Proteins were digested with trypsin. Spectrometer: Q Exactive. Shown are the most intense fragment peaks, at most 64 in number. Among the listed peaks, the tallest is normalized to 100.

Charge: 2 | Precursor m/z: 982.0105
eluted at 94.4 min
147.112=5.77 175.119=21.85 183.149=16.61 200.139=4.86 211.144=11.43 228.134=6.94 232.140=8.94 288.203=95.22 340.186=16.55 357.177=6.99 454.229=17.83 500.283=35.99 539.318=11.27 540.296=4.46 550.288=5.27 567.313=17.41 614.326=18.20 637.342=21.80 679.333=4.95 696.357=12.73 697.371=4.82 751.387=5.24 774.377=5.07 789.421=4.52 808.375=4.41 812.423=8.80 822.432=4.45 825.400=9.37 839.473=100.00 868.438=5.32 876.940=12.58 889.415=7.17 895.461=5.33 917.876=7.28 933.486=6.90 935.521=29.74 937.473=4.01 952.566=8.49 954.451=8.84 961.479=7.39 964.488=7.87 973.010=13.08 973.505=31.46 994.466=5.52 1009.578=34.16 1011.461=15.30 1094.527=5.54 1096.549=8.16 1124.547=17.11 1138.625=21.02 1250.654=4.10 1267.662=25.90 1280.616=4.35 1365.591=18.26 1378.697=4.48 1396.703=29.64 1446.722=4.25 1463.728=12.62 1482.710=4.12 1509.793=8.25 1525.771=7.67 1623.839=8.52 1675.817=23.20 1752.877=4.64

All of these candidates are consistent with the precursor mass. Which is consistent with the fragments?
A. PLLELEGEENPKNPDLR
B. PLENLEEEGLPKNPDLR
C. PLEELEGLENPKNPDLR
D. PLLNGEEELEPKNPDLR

Option B. The b and y ion matches total 12 for A, 26 for B, 15 for C and 13 for D.

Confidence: 99%
Labelled peaks: 175.119 (y1 +R), 288.203 (y2 +L), 500.283 (y4 +PD), 614.326 (y5 +N), 839.473 (y7 +PK), 952.566 (y8 +L), 1009.578 (y9 +G), 1138.625 (y10 +E), 1267.662 (y11 +E), 1396.703 (y12 +E), 1509.793 (y13 +L), 1623.839 (y14 +N), 812.423 (y14++), 1752.877 (y15 +E), 876.940 (y15++), 933.486 (y16++ +L), 211.144 (b2 +PL), 340.186 (b3 +E), 454.229 (b4 +N), 567.313 (b5 +L), 696.357 (b6 +E), 825.400 (b7 +E), 1011.461 (b9 +EG), 1124.547 (b10 +L), 1463.728 (b13 +PKN), 1675.817 (b15 +PD), 935.521 (y8-NH3), 1378.697 (y12-H2O), 550.288 (b5-NH3), 679.333 (b6-NH3), 808.375 (b7-NH3), 1446.722 (b13-NH3), 183.149 (a2), 539.318 (a5), 1096.549 (a10), 973.010 (p-H2O++), 973.505 (p-NH3++), 200.139 (internal-NL-CO), 228.134 (internal-NL), 357.177 (internal-LEN)